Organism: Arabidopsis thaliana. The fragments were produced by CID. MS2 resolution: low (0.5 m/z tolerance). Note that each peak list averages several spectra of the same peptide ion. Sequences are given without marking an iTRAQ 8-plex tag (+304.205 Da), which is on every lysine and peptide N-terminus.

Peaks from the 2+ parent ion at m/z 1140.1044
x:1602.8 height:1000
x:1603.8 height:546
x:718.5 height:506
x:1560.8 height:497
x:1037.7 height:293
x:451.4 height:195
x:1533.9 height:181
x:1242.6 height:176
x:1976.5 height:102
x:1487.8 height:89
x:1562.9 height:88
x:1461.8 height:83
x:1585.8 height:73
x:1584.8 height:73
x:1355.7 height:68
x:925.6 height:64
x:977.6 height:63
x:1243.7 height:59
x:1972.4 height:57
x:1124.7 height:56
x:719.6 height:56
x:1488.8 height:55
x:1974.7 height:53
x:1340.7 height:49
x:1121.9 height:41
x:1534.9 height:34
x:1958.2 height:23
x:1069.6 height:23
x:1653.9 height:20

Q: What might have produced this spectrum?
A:
  SYANALISSFEDPEK: 0.99

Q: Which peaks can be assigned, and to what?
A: b12+ = 1602.8; b12+ isotope = 1603.8; b7+ = 1037.7; y1+ = 451.4; y8+ = 1242.6; b11+ = 1487.8; b12-H2O+ = 1584.8; y9+ = 1355.7; y8+ isotope = 1243.7; b8+ = 1124.7; b11+ isotope = 1488.8; b10-H2O+ = 1340.7; y12+ = 1653.9

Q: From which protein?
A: Membrane-associated protein VIPP1, chloroplastic (VIPP1, O80796), residues 84 to 98.

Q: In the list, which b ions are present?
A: b7, b8, b11 and b12.